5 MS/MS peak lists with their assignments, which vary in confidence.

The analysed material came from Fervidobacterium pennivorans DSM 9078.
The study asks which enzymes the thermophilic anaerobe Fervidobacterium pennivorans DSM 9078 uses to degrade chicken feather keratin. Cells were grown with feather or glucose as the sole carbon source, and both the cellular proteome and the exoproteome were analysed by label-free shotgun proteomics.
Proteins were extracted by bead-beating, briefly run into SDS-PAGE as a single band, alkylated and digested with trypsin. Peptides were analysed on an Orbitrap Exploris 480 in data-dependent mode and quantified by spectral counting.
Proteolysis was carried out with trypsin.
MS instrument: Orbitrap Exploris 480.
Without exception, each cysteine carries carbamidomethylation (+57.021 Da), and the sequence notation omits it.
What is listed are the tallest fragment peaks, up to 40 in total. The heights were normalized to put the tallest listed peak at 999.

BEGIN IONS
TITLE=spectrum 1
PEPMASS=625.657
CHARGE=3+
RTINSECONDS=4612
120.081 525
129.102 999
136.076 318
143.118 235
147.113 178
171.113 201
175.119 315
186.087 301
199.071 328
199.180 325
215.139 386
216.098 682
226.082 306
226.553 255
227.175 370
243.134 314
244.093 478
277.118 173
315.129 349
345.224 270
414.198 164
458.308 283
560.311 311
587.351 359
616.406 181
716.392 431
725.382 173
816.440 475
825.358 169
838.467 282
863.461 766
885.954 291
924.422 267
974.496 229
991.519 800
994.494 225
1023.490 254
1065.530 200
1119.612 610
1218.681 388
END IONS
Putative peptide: NEGQEVVKQFEELGIR - confident
Identified fragments:
ion	m/z
imm(F)	120.081
internal-LG-CO	143.118
internal-LG	171.113
y(1)	175.119
internal-GQ	186.087
internal-EL-CO	215.139
a(2)	216.098
b(2)-H2O	226.082
internal-EL	243.134
b(2)	244.093
internal-FE	277.118
internal-EGQ	315.129
y(3)	345.224
internal-GQEV	414.198
y(4)	458.308
y(9) 2+	560.311
y(5)	587.351
y(6)	716.392
y(14) 2+	816.440
y(7)	863.461
y(8)-NH3	974.496
y(8)	991.519
b(9)-H2O	994.494
y(9)	1119.612
y(10)	1218.681

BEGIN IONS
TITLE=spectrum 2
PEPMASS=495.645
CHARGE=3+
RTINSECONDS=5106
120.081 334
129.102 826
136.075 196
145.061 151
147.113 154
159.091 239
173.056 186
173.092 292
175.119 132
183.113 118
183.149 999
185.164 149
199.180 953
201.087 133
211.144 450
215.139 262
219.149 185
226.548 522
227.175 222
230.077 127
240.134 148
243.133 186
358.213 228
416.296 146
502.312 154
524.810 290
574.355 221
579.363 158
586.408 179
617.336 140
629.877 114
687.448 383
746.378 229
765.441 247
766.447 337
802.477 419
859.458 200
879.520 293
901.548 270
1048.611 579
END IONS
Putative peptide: LIPIFVDTGLLRK - confident
Identified fragments:
ion	m/z
imm(F)	120.081
y(1)-H2O	129.102
y(1)	147.113
a(2)	199.180
b(2)	227.175
internal-PIF	358.213
y(3)	416.296
y(9) 2+	524.810
y(5)	586.408
y(11) 2+	629.877
y(6)	687.448
y(7)	802.477
y(8)	901.548
y(9)	1048.611

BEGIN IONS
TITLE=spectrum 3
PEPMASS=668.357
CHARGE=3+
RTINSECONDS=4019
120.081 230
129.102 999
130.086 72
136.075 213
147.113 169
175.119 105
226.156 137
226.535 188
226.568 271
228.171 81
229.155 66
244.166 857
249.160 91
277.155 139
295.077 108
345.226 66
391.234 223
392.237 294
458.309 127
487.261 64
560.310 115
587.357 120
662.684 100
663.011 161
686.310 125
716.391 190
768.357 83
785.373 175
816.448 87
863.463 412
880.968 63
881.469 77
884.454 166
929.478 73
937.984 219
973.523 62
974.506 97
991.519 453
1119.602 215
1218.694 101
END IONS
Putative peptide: KNEGQEVVKQFEELGIR - confident
Identified fragments:
ion	m/z
imm(F)	120.081
y(1)	175.119
internal-VK	228.171
y(3)	345.226
y(4)	458.309
y(8)-H2O 2+	487.261
y(9) 2+	560.310
y(5)	587.357
p-NH3 3+	662.684
b(6)	686.310
y(6)	716.391
b(7)-NH3	768.357
b(7)	785.373
y(14) 2+	816.448
y(7)	863.463
y(15) 2+	880.968
y(15) 2+ isotope	881.469
b(8)	884.454
y(16)-NH3 2+	929.478
y(16) 2+	937.984
y(8)-H2O	973.523
y(8)-NH3	974.506
y(8)	991.519
y(9)	1119.602
y(10)	1218.694

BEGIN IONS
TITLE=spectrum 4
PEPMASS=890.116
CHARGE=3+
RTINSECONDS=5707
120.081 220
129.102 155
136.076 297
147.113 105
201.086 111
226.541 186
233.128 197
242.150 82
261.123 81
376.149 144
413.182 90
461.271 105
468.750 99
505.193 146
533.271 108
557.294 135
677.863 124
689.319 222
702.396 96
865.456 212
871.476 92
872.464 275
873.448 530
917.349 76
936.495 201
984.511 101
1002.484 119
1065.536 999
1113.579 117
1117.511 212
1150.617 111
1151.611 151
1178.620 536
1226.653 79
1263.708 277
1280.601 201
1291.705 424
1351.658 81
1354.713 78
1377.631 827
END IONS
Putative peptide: VRELGFYAELLPYDEPWESVQK - confident
Identified fragments:
ion	m/z
b(2)-NH3 2+	120.081
y(1)-H2O	129.102
imm(Y)	136.076
y(1)	147.113
internal-AE	201.086
internal-PY-CO	233.128
internal-PY	261.123
internal-PYD	376.149
internal-EPW	413.182
y(4)	461.271
b(8) 2+	468.750
internal-PYDE	505.193
b(9) 2+	533.271
y(11) 2+	689.319
b(6)	702.396
b(7)	865.456
y(7)	873.448
b(8)	936.495
y(8)	1002.484
b(9)	1065.536
y(9)	1117.511
a(10)	1150.617
a(10) isotope	1151.611
b(10)	1178.620
a(11)	1263.708
b(11)	1291.705
y(11)	1377.631

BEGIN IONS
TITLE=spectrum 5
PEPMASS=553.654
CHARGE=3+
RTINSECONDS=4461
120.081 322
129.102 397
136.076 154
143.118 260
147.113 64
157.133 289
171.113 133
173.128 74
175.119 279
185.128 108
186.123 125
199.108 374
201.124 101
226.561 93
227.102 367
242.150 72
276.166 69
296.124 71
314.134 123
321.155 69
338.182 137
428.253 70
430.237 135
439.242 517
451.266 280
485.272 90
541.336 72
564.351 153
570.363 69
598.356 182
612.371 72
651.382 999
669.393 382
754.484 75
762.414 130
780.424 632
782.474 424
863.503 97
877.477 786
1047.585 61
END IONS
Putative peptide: ALGKELGLPESILYR - possible or ALGKELGLPESIIYR - possible
These differ only by I and L, which have the same mass.
Identified fragments, assuming the first:
ion	m/z
imm(Y)	136.076
internal-LG-CO	143.118
a(2)	157.133
internal-LG	171.113
internal-SI-CO	173.128
y(1)	175.119
b(2)	185.128
internal-GK	186.123
internal-PE-CO	199.108
internal-SI	201.124
internal-PE	227.102
b(3)	242.150
internal-PES-H2O	296.124
internal-PES	314.134
y(2)-NH3	321.155
y(2)	338.182
internal-LGKE	428.253
y(7)-H2O 2+	430.237
y(7) 2+	439.242
y(3)	451.266
y(4)	564.351
b(6)	612.371
y(5)	651.382
b(7)	669.393
a(8)	754.484
y(6)-H2O	762.414
y(6)	780.424
b(8)	782.474
y(7)	877.477
y(9)	1047.585